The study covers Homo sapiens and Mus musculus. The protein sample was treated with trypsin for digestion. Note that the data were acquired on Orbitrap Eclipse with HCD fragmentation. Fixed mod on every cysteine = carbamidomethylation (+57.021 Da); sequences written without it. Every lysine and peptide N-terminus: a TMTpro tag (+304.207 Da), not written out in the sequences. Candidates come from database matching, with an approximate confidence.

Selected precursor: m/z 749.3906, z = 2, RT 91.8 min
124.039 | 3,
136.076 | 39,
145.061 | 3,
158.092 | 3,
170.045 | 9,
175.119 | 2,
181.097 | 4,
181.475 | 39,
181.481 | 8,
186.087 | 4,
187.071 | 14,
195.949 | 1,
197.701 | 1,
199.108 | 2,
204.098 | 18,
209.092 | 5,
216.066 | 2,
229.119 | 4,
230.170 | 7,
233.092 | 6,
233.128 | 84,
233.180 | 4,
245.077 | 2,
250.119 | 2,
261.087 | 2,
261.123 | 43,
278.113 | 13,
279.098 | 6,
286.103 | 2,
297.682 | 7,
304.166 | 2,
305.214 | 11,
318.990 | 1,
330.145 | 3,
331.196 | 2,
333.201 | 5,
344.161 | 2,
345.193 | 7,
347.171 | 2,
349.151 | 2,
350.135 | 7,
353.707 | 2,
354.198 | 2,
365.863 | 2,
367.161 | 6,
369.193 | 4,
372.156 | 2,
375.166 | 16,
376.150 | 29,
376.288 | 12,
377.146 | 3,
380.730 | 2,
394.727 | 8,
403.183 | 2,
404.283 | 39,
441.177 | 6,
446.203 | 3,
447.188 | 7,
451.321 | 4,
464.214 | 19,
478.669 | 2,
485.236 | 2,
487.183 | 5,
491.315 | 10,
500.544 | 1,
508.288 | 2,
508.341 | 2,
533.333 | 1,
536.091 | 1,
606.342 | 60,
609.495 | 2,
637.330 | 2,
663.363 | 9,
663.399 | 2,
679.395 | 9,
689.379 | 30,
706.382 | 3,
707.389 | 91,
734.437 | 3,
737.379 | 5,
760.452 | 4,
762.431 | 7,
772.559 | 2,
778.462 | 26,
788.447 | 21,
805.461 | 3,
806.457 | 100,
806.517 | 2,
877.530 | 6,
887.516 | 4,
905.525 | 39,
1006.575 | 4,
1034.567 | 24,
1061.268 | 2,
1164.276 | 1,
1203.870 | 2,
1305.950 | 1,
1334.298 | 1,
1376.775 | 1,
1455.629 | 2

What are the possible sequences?
1. VSDTVVEPYNA (very strong)

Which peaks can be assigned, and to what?
204.098 = y2, 367.161 = y3, 464.214 = y4, 404.283 = b1, 491.315 = b2, 606.342 = b3, 707.389 = b4, 806.457 = b5, 905.525 = b6, 1034.567 = b7, 186.087 = y2-H2O, 187.071 = y2-NH3, 349.151 = y3-H2O, 350.135 = y3-NH3, 446.203 = y4-H2O, 447.188 = y4-NH3, 689.379 = b4-H2O, 788.447 = b5-H2O, 887.516 = b6-H2O, 376.288 = a1, 679.395 = a4, 778.462 = a5, 877.530 = a6, 1006.575 = a7, 229.119 = int. VE, 233.128 = int. PY-CO, 250.119 = int. YN-CO, 261.123 = int. PY, 278.113 = int. YN, 375.166 = int. PYN, 403.183 = int. SDTV, 136.076 = immonium Y, 305.214 = cleaved tag